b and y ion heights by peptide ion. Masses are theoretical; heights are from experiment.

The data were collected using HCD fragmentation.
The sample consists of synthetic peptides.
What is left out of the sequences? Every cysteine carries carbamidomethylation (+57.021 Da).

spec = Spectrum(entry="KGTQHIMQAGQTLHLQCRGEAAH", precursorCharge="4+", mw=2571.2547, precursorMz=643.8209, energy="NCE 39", ms2=[(156.077,100,"y1"),(186.124,8,"b2"),(227.114,8,"y2"),(276.648,7,"b5^2+"),(298.151,3,"y3"),(333.190,7,"b6^2+"),(393.521,2,"y10^3+"),(398.710,2,"b7^2+"),(415.230,3,"b4"),(431.216,2,"y11^3+"),(462.740,6,"b8^2+"),(498.258,4,"b9^2+"),(521.248,7,"y9^2+"),(526.769,3,"b10^2+"),(552.289,37,"b5"),(589.778,13,"y10^2+"),(590.798,2,"b11^2+"),(640.316,3,"y6"),(641.322,2,"b12^2+"),(646.320,2,"y11^2+"),(665.373,9,"b6"),(696.844,3,"y12^2+"),(759.044,2,"b20^3+"),(789.384,6,"y14^2+"),(796.413,8,"b7"),(800.347,5,"y7"),(815.394,3,"y22^3+"),(824.902,5,"y15^2+"),(924.472,4,"b8"),(928.405,11,"y8"),(954.452,2,"y17^2+"),(995.509,3,"b9"),(1041.489,14,"y9"),(1178.548,7,"y10")])

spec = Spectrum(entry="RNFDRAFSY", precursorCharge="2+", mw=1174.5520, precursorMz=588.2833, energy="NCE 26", ms2=[(182.081,27,"y1"),(269.113,50,"y2"),(271.151,5,"b2"),(345.178,32,"b5^2+"),(380.696,13,"b6^2+"),(416.182,3,"y3"),(418.220,3,"b3"),(454.230,19,"b7^2+"),(497.746,42,"b8^2+"),(533.247,100,"b4"),(643.320,88,"y5"),(758.347,4,"y6"),(1019.458,20,"y8")])

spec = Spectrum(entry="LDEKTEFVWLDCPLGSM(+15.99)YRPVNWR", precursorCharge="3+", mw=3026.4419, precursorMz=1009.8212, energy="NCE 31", ms2=[(175.119,45,"y1"),(229.118,75,"b2"),(358.161,65,"b3"),(486.256,20,"b4"),(569.285,27,"y8^2+"),(587.304,37,"b5"),(671.362,40,"y5"),(716.346,37,"b6"),(826.395,100,"y13^2+"),(863.415,17,"b7"),(883.909,23,"y14^2+"),(940.451,21,"y15^2+"),(962.483,33,"b8"),(1033.490,68,"y16^2+"),(1083.025,16,"y17^2+"),(1148.562,19,"b9"),(1156.559,17,"y18^2+"),(1221.080,12,"y19^2+"),(1271.604,30,"y20^2+")])

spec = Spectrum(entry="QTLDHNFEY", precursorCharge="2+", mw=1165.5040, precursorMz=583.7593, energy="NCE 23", ms2=[(182.081,100,"y1"),(230.114,13,"b2"),(311.124,16,"y2"),(343.198,1,"b3"),(355.167,2,"b6^2+"),(428.701,9,"b7^2+"),(458.192,4,"y3"),(469.206,1,"y7^2+"),(493.222,59,"b8^2+"),(519.730,1,"y8^2+"),(572.235,2,"y4"),(595.283,4,"b5"),(709.326,8,"b6"),(824.321,8,"y6"),(856.395,22,"b7"),(937.405,18,"y7"),(985.437,29,"b8"),(1038.453,7,"y8")])

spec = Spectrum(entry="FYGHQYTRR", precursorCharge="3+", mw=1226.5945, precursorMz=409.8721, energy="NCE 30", ms2=[(175.119,12,"y1"),(298.169,1,"y4^2+"),(311.139,2,"b2"),(362.198,6,"y5^2+"),(368.160,1,"b3"),(430.728,10,"y6^2+"),(432.268,1,"y3"),(459.239,100,"y7^2+"),(540.770,73,"y8^2+"),(595.331,2,"y4"),(723.390,3,"y5")])

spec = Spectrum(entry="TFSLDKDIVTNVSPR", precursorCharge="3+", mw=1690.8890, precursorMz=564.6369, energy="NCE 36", ms2=[(175.119,46,"y1"),(249.123,30,"b2"),(272.172,25,"y2"),(359.204,50,"y3"),(458.272,39,"y4"),(564.822,15,"y10^2+"),(572.315,66,"y5"),(673.363,100,"y6"),(772.431,38,"y7"),(807.388,43,"b7"),(885.515,21,"y8"),(920.472,13,"b8"),(1000.542,36,"y9")])